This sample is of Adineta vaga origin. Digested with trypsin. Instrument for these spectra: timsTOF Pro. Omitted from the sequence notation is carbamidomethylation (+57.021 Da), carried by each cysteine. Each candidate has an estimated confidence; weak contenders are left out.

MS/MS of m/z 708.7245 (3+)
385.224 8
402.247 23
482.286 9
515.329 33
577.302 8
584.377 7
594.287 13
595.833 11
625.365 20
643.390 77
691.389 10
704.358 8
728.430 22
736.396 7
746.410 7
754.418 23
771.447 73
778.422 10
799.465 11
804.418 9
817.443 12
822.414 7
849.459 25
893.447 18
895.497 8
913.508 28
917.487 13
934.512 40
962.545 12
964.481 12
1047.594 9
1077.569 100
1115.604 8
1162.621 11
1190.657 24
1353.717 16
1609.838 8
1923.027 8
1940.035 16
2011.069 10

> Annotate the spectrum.
385.224 -> y3-NH3+, 402.247 -> y3+, 515.329 -> y4+, 595.833 -> b12++, 643.390 -> y5+, 691.389 -> b7+, 754.418 -> y6-NH3+, 771.447 -> y6+, 778.422 -> b8+, 849.459 -> b9+, 917.487 -> y7-NH3+, 934.512 -> y7+, 962.545 -> b10+, 1047.594 -> y8+, 1077.569 -> b11+, 1162.621 -> y9+, 1190.657 -> b12+, 1353.717 -> b13+, 1609.838 -> b15+, 1923.027 -> y17-NH3+, 1940.035 -> y17+, 2011.069 -> y18+

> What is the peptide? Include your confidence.
LAAQVAHSAIDLYQQILNR
Estimated confidence: 99%